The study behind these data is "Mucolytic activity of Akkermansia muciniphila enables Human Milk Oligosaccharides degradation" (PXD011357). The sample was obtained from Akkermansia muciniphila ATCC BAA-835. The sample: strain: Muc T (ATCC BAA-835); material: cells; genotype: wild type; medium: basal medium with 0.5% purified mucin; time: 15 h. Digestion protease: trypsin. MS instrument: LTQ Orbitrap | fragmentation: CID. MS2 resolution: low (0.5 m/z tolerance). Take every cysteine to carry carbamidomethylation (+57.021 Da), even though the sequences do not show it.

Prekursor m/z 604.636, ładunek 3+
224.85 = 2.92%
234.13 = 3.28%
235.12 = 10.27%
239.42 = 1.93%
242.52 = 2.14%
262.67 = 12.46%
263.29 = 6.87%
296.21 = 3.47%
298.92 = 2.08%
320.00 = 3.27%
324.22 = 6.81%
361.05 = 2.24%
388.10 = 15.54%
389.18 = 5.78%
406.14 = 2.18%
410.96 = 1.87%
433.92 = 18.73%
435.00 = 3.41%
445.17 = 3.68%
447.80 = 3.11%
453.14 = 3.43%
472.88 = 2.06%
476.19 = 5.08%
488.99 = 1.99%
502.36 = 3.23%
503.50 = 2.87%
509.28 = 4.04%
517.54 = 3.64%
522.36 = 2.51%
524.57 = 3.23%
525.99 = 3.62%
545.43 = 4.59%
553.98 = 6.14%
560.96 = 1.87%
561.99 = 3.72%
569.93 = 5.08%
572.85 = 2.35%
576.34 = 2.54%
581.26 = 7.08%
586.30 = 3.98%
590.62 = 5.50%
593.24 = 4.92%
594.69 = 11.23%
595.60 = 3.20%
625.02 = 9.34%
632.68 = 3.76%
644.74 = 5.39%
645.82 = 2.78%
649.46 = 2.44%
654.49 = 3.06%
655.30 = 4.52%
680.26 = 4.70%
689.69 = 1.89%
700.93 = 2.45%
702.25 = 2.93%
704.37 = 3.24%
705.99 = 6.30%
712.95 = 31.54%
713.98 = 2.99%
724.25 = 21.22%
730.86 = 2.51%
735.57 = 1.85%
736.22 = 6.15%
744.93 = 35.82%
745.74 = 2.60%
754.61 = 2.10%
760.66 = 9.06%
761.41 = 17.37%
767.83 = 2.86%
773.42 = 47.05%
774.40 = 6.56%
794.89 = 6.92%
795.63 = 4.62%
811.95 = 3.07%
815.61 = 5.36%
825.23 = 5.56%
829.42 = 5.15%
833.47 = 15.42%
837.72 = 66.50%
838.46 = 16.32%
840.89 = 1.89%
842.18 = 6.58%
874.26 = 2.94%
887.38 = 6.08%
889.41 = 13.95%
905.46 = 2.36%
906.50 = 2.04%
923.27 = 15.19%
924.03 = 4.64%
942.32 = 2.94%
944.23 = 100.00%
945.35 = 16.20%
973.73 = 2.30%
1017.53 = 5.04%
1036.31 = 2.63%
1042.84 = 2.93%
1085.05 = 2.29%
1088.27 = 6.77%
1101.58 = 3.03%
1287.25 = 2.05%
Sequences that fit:
  HWEATVAQKEEDLQK (0.99)
Calculated mass: 1810.8850 Da | Organism: Akkermansia muciniphila | Residues the ladder does not order: E10-D12, L13-Q14
Interpreted peaks: b4(2+) at 262.67; y3 at 388.10; y3 13C at 389.18; y7(2+) at 445.17; y8(2+) at 509.28; y10(2+) at 594.69; b5 at 625.02; y11(2+) at 644.74; y12(2+) at 680.26; b12(2+) at 712.95; b6 at 724.25; y13(2+) at 744.93; b13-H2O(2+) or b13-NH3(2+) at 760.66; y6 at 761.41; b14(2+) at 833.47; y14(2+) at 837.72; y7 at 889.41; b8 at 923.27; y8 at 1017.53